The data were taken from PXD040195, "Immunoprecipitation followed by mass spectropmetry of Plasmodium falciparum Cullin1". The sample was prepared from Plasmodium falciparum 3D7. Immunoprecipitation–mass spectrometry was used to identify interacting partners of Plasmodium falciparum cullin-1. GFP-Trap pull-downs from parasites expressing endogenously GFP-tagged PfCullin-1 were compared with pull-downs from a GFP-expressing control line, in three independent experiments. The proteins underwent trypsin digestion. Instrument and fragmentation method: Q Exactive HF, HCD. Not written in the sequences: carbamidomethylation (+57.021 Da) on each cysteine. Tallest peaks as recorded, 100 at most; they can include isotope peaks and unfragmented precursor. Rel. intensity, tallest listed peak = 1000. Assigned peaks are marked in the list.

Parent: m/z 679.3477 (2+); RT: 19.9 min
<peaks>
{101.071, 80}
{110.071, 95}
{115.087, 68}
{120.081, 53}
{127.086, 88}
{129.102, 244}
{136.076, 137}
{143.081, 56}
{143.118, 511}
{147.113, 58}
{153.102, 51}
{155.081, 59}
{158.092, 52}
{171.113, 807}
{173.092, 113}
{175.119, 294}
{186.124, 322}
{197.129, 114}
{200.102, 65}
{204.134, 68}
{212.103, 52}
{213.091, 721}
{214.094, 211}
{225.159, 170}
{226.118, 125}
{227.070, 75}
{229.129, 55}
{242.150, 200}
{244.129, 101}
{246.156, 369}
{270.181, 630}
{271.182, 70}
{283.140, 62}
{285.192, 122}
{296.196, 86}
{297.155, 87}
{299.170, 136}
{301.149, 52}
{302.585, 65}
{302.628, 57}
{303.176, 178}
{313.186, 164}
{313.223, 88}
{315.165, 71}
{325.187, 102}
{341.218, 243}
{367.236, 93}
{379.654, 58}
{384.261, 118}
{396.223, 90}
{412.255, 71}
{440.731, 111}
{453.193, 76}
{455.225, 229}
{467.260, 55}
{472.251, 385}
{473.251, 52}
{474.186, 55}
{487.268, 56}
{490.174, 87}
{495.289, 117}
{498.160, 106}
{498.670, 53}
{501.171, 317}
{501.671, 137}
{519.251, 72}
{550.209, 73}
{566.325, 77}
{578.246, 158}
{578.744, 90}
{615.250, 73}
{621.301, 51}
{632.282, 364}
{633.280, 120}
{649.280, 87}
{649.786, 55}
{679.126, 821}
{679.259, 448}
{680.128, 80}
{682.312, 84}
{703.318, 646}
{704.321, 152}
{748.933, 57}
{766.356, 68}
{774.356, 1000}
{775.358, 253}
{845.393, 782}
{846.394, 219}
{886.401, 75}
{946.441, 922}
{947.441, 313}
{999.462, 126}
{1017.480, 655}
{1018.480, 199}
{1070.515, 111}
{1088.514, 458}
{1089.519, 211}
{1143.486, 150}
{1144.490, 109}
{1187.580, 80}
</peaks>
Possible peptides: unidentified